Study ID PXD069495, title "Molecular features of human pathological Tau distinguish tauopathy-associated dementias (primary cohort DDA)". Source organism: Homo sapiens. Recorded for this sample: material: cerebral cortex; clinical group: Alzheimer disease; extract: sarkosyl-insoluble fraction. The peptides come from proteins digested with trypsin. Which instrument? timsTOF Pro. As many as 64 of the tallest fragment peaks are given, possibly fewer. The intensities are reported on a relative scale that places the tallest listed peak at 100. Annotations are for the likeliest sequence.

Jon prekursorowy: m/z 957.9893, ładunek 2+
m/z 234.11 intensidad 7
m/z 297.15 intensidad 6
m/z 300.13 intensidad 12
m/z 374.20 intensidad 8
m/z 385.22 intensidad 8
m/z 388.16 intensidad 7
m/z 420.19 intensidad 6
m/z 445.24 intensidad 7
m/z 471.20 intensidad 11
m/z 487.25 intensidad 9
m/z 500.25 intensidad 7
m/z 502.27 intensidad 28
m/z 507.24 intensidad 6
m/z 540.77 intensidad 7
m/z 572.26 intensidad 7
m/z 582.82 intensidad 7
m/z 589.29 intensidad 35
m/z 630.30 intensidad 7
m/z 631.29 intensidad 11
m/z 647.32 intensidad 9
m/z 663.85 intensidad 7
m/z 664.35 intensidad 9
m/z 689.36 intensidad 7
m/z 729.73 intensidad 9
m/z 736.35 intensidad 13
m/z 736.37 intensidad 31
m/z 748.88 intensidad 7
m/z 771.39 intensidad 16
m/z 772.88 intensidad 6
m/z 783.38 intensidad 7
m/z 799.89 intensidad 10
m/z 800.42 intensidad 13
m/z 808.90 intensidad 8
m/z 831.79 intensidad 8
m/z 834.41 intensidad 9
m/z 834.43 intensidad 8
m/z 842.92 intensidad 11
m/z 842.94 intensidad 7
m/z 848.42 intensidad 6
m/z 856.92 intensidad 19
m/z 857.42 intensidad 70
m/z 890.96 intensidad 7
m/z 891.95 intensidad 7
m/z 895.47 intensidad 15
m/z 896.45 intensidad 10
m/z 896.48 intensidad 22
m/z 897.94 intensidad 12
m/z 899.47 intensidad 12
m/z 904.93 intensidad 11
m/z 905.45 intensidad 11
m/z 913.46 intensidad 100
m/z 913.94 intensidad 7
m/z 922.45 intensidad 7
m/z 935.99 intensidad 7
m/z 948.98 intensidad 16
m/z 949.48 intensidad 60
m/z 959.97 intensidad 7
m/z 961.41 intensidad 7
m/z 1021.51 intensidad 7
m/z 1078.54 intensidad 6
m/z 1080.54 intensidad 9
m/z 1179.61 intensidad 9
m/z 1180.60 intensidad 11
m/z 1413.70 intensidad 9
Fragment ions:
y4	374.20
y5 +A	445.24
y6 +G	502.27
y7 +S	589.29
y8 +F	736.37
b4	487.25
b8	895.47
b11 +GGA	1080.54
b11(2+)	540.77
b12 +V	1179.61
b13(2+) +F	663.85
b14 +S	1413.70
b16(2+) +GA	771.39
b17(2+) +G	799.89
b18(2+) +N	856.92
b19(2+) +I	913.46
y7-NH3	572.26
y18-H2O(2+)	834.41
b18-NH3(2+)	848.42
b19-NH3(2+)	904.93
precursor-H2O(2+)	948.98
precursor-NH3(2+)	949.48
internal GAGN	300.13
b13(2+)+i	664.35
b12+i	1180.60
Possible peptides:
- TKEQASHLGGAVFSGAGNIA: confident
Mods: none; Chemical formula: C82H131N25O28; Error: +2.4 ppm; Matched intensity: 54%; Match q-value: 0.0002; Cleavage: one end was not made by the enzyme